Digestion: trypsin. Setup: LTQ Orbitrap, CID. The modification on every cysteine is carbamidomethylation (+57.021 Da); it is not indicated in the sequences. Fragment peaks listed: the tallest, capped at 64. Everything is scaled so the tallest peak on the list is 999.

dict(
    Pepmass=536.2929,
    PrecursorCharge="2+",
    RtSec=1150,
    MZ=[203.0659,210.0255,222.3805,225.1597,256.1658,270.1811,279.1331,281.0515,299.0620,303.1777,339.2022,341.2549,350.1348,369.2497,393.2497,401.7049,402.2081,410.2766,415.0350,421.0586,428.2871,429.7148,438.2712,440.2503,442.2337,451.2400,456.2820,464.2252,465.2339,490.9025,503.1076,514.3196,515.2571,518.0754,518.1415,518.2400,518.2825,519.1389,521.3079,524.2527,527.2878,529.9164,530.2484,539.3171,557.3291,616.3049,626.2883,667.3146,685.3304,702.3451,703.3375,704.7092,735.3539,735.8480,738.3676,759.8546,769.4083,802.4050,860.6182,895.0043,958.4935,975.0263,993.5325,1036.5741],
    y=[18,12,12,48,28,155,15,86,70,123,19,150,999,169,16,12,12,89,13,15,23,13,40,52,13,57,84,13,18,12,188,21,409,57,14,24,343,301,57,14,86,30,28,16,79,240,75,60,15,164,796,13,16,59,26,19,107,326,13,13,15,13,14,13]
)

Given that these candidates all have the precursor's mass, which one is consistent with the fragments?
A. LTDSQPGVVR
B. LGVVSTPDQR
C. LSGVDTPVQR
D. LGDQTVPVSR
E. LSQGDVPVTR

Option: B; peptide: LGVVSTPDQR. Totals of matched b and y ions: 1 for A, 13 for B, 3 for C, 2 for D and 1 for E.

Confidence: 99%
Assignments:
703.3375,y6
515.2571,y4
802.4050,y7
616.3049,y5
369.2497,b4
270.1811,b3
341.2549,a4
303.1777,y2
769.4083,b8
527.2878,prec-H2O 2+
456.2820,b5
557.3291,b6
451.2400,y8 2+
438.2712,b5-H2O
256.1658,int. GVV
428.2871,a5
539.3171,b6-H2O
958.4935,y9
685.3304,y6-H2O
442.2337,y8-H2O 2+
402.2081,y7 2+ isotope
401.7049,y7 2+